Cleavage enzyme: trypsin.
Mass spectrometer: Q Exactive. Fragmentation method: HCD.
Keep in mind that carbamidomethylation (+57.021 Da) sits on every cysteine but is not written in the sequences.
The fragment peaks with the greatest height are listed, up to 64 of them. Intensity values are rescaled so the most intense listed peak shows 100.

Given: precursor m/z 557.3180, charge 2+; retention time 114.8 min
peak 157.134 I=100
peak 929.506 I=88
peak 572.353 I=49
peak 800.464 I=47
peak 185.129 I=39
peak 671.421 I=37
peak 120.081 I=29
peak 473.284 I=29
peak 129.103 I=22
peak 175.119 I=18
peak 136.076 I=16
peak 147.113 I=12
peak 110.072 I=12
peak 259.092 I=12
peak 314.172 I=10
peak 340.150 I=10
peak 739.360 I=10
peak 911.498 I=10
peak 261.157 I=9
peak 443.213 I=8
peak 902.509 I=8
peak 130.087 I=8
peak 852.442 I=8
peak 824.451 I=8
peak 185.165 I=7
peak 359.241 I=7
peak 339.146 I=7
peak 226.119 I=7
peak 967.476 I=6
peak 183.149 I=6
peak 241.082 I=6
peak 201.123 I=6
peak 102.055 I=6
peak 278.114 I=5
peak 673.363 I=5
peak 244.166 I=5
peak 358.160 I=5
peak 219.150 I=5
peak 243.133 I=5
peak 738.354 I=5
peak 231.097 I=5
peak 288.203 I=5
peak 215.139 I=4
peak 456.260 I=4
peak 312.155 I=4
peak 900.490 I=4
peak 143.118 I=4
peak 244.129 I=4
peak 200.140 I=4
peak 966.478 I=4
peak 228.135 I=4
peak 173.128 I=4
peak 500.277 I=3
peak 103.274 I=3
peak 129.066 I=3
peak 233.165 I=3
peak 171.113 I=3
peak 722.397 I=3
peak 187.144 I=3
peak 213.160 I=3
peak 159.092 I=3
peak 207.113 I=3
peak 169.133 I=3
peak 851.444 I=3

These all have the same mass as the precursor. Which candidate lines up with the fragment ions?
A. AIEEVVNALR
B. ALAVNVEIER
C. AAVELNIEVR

A, that is, AIEEVVNALR. Number of matched b and y ions: 11 for A, 3 for B and 1 for C.

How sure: 99%
Peak assignments: y1 (175.119), y2 (288.203), y3 (359.241), y4 (473.284), y5 (572.353), y6 (671.421), y7 (800.464), y8 (929.506), b2 (185.129), b3 (314.172), b4 (443.213), y4-NH3 (456.260), y8-H2O (911.498), a2 (157.134), int(IE-CO) (215.139), int(EE-CO) (231.097), int(EE-H2O) (241.082), int(IE) (243.133), int(EE) (259.092), int(EEV-H2O) (340.150), int(EEV) (358.160), imm E (102.055)